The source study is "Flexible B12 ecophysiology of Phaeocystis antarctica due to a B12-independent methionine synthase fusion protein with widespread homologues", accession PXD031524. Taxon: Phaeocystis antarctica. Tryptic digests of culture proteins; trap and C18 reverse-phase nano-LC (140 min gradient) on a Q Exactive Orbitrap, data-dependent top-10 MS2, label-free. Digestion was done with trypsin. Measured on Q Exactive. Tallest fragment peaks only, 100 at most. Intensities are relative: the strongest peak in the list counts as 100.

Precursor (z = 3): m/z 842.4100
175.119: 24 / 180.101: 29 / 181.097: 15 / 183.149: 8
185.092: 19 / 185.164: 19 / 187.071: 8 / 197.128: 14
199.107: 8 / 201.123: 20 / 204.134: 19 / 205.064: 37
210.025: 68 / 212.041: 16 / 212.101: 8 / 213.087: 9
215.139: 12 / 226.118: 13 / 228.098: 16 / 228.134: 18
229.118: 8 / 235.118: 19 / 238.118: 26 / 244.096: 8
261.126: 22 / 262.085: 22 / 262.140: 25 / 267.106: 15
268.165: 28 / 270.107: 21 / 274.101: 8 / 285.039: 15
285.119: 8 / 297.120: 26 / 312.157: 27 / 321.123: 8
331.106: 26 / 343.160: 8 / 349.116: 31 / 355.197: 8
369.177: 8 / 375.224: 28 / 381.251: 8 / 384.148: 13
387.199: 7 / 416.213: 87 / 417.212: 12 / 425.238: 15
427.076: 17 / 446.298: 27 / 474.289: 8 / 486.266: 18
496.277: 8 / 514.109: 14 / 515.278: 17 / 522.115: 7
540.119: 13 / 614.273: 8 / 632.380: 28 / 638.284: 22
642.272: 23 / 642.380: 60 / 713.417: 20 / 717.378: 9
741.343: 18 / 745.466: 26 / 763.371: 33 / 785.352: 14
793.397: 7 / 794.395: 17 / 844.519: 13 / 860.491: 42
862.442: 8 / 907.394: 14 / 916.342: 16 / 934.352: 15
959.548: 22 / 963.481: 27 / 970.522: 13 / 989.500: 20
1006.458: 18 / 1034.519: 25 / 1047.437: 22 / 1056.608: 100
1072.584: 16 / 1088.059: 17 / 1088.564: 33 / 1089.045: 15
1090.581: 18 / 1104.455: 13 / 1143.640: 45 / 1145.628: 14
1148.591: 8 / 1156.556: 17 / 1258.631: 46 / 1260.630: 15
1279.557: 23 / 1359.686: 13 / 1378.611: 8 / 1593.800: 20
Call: LM(+15.99)FETPGDVSGEVLATVTM(+15.99)VPDGK
Reliability: 99%
Modifications: oxidation on M2 and oxidation on M19
Elemental formula: C109H177N25O39S2
Error: +0.2 ppm
Explained intensity: 17%
Bonds covered: 13 of 23
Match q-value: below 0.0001
Neutral mass: 2524.208 Da
Residues whose order the peaks leave open: L1-M2, F3-T5, P6-D8, S10-E12, T18-M19, P21-D22, G23-K24
Matched peaks: 197.128 [b2-CH4SO], 204.134 [y2], 261.126 [b2], 416.213 [y4], 515.278 [y5], 638.284 [b5], 763.371 [y7], 862.442 [y8], 907.394 [b8], 963.481 [y9], 970.522 [y10-CH4SO], 1006.458 [b9], 1034.519 [y10], 1279.557 [b12], 1378.611 [b13]